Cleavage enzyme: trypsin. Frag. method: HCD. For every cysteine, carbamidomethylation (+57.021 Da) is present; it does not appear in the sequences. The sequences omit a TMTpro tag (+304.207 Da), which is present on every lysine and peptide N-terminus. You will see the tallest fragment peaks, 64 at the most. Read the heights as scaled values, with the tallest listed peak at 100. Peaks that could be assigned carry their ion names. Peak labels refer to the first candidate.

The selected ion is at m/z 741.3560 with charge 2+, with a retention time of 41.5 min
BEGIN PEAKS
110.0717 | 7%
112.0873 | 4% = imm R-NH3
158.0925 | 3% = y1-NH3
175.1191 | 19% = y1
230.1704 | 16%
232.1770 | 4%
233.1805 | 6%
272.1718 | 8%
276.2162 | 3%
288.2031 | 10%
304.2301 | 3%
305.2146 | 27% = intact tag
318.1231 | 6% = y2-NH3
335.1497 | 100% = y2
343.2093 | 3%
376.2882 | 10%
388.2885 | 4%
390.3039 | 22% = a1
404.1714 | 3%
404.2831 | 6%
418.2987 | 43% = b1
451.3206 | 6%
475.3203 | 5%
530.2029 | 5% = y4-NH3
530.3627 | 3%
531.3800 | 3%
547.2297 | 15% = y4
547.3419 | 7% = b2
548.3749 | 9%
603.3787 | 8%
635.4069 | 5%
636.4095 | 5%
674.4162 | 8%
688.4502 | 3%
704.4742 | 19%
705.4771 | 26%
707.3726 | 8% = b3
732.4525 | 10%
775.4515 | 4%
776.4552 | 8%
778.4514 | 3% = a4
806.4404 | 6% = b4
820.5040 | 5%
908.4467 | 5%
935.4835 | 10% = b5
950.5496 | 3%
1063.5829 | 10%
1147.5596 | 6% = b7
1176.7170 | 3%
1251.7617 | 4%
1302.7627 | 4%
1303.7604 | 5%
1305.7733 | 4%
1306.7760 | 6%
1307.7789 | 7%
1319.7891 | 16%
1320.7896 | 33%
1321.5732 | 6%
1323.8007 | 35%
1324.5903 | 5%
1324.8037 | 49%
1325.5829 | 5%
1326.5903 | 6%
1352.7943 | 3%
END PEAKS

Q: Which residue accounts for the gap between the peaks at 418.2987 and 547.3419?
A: Taking the difference yields 129.0432, in agreement with glutamate (E), residue mass 129.0426.

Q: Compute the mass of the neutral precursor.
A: In daltons, 1480.697, from (m/z − 1.00728) × 2.

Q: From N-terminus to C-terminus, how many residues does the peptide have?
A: 9 residues.

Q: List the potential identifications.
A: LECVEPN[Deamidated]CR 0.99

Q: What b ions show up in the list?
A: b1, b2, b3, b4, b5 and b7.

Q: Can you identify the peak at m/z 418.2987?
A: The ion b1 accounts for m/z 418.2987: the first residue (L), charge 1+.

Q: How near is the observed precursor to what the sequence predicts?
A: From the calculated m/z, 741.3560, an error of 0.0 ppm follows.